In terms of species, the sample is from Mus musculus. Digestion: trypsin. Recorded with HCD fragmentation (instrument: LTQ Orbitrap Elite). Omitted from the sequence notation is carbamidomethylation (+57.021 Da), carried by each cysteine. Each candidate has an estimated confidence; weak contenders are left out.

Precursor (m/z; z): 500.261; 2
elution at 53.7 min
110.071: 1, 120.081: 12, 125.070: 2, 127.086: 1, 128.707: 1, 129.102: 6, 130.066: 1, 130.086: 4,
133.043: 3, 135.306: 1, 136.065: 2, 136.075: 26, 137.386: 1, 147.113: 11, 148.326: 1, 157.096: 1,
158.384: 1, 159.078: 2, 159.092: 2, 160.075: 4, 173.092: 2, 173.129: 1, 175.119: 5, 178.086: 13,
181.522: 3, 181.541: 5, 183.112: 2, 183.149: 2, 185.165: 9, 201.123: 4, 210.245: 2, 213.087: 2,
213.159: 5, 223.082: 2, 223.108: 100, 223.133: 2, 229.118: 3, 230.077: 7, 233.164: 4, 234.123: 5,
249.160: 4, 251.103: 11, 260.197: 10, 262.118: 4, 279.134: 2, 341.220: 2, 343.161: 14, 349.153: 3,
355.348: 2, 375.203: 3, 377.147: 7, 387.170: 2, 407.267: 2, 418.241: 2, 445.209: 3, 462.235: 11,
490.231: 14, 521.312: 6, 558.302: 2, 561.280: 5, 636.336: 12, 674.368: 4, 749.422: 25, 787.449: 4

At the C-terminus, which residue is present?
Lysine, K.

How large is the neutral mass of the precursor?
Multiplying (m/z − 1.00728) by 2 gives a neutral mass of 998.507 Da.

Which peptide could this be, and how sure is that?
SYLDNFIK
Match probability: 99%

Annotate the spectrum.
[(120.081, "imm F"), (129.102, "y1-H2O"), (130.086, "y1-NH3"), (136.075, "imm Y"), (147.113, "y1"), (201.123, "internal LD-CO"), (223.108, "a2"), (229.118, "internal LD"), (230.077, "internal DN"), (234.123, "internal NF-CO"), (251.103, "b2"), (260.197, "y2"), (262.118, "internal NF"), (343.161, "internal LDN"), (375.203, "internal NFI"), (377.147, "internal DNF"), (407.267, "y3"), (490.231, "internal LDNF"), (521.312, "y4"), (636.336, "y5"), (749.422, "y6")]

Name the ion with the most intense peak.
The ion a2 gives the peak at m/z 223.108; it corresponds to the first 2 residues (SY), charge 1+, minus CO.

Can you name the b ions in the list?
b2.

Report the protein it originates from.
Serine/threonine-protein kinase PAK 4 (Pak4, Q8BTW9), residues 321 to 328.